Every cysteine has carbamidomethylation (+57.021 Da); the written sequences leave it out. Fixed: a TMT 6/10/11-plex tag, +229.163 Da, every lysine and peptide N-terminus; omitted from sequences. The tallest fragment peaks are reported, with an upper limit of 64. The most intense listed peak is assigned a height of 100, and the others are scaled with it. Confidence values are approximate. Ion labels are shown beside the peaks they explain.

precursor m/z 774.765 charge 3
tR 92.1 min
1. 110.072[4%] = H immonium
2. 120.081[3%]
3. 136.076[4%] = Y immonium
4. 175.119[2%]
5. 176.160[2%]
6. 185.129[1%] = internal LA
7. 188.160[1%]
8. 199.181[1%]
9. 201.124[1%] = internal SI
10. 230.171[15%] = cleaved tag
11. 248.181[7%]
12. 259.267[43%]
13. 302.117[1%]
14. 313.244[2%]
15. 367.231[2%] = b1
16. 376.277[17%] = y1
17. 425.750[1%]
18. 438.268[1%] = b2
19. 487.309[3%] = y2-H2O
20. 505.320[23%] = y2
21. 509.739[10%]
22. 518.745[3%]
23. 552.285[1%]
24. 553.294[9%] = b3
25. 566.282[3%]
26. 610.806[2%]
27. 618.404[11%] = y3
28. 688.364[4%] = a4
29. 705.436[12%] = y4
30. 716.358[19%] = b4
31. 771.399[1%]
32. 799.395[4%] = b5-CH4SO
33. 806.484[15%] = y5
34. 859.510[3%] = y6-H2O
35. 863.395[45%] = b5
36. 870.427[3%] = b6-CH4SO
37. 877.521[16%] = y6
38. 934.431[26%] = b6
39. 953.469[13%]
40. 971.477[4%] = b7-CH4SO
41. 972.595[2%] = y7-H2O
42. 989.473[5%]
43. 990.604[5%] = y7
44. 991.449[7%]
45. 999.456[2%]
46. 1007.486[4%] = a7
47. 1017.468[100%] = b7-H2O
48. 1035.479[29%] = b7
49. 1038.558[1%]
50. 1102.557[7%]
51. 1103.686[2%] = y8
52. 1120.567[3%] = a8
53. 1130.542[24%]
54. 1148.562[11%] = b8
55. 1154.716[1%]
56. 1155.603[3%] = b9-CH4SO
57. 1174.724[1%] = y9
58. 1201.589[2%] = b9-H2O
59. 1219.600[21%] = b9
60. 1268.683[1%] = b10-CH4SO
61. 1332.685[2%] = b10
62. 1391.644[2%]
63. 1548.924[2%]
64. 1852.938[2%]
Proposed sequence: HADYM(ox)ATLALIATSIEK - near certain
PTMs: oxidation on M5
Share of listed intensity explained: 74%
Backbone bonds with an ion: 16 of 16
Protein match: Adenylosuccinate lyase (purB, P12047)
Residues: 219-235
Organism: Bacillus subtilis
Stretches of unproven order: none

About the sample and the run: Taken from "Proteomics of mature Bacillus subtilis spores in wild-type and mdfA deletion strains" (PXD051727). The sample was obtained from Bacillus subtilis PY79. Sample details: strain: PY79; material: mature spores; extract: high pH reversed-phase peptide fraction; fraction: 6. Proteolytic enzyme: trypsin. Tandem mass spectra were obtained on Orbitrap Fusion.